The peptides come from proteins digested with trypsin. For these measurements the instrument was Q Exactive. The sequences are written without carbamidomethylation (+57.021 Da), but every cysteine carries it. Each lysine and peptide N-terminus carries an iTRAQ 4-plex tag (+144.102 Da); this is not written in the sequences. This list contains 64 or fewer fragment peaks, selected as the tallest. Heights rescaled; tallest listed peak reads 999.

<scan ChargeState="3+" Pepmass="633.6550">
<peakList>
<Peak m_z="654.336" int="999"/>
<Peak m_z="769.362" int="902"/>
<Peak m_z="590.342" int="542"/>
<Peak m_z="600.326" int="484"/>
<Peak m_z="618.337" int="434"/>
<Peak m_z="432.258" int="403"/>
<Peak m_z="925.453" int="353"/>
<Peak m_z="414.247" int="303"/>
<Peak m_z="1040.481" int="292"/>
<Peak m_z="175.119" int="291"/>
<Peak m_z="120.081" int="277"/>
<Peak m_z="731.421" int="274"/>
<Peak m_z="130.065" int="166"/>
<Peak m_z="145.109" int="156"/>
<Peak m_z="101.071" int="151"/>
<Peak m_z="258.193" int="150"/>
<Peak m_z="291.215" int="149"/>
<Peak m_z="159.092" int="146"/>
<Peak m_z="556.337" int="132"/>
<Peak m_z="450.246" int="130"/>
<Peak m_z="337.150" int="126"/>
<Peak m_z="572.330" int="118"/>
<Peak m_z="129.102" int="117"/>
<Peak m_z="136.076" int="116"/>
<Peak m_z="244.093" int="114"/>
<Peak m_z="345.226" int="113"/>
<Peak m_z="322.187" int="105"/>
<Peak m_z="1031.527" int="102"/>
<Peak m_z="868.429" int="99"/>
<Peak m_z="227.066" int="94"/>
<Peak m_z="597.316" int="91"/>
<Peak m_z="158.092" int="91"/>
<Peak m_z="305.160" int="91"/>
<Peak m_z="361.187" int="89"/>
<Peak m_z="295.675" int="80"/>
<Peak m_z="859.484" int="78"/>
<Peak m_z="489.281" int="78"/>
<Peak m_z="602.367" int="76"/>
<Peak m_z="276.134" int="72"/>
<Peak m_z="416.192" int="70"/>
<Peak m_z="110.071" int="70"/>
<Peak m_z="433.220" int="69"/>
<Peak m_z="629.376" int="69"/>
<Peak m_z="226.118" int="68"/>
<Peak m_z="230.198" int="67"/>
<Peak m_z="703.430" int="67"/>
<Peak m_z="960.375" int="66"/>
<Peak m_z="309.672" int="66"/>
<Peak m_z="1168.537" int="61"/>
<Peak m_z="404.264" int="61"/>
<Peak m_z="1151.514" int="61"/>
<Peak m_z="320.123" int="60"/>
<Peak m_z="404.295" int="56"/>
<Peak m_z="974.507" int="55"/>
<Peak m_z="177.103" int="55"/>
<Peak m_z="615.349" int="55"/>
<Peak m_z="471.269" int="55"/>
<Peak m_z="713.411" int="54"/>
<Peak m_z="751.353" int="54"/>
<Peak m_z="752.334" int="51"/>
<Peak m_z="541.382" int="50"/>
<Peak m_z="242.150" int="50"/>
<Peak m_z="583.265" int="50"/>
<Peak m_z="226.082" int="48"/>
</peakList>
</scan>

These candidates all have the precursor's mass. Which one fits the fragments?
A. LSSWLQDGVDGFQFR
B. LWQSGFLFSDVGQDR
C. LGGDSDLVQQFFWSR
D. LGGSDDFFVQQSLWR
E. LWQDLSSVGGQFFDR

A - LSSWLQDGVDGFQFR. b and y ion matches: 18 for A, 3 for B, 2 for C, 2 for D and 6 for E.

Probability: 0.99
Peaks accounted for: 101.07 -> imm. Q, 120.08 -> imm. F, 145.11 -> whole tag, 158.09 -> y1-NH3, 159.09 -> imm. W, 175.12 -> y1, 230.20 -> a1, 242.15 -> internal LQ, 244.09 -> internal QD, 258.19 -> b1, 276.13 -> internal FQ, 305.16 -> y2-NH3, 320.12 -> internal DGF, 322.19 -> y2, 345.23 -> b2, 404.26 -> a3, 414.25 -> b3-H2O, 432.26 -> b3, 433.22 -> y3-NH3, 450.25 -> y3, 590.34 -> a4, 597.32 -> y4, 600.33 -> b4-H2O, 618.34 -> b4, 654.34 -> y5, 703.43 -> a5, 713.41 -> b5-H2O, 731.42 -> b5, 751.35 -> y6-H2O, 752.33 -> y6-NH3, 769.36 -> y6, 859.48 -> b6, 868.43 -> y7, 925.45 -> y8, 974.51 -> b7, 1031.53 -> b8, 1040.48 -> y9, 1151.51 -> y10-NH3, 1168.54 -> y10